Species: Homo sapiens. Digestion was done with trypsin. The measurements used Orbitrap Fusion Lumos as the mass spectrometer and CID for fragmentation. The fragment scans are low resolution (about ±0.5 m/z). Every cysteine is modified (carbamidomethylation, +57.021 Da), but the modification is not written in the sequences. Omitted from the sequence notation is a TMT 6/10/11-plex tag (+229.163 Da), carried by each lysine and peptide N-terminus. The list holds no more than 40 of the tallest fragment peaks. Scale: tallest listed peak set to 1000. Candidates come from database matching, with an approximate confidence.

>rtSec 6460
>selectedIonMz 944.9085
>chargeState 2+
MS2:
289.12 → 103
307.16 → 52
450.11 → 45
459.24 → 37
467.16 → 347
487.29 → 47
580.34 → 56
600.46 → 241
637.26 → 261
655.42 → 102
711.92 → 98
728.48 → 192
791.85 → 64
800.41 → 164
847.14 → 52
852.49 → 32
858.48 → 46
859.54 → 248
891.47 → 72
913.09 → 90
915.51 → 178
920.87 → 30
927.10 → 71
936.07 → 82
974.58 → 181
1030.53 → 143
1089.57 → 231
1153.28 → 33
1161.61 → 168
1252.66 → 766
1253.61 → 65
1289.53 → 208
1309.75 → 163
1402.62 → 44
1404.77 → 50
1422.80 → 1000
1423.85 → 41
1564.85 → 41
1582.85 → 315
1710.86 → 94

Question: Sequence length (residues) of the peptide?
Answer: Residues: 13.

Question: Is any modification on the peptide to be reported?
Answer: No modifications to list.

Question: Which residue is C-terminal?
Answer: It is cysteine (C).

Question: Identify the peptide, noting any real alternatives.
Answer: EQIQMDDYGLCQC - 99%

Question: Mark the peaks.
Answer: b10 1422.80, b8 1252.66, y3 467.16, b11 1582.85, y5 637.26, b5 859.54, b3 600.46, b7 1089.57, y10 1289.53, b4 728.48, b6 974.58, y7 915.51, y9 1161.61, y6 800.41, b9 1309.75, y8 1030.53, y2-H2O 289.12, b12 1710.86, precursor-H2O 2+ 936.07, b8 13C 1253.61, y4 580.34, y2 307.16, b10-H2O 1404.77, b2 487.29, y3-NH3 450.11, y11 1402.62, b11-H2O 1564.85, b10 13C 1423.85, a2 459.24

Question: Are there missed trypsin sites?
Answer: No.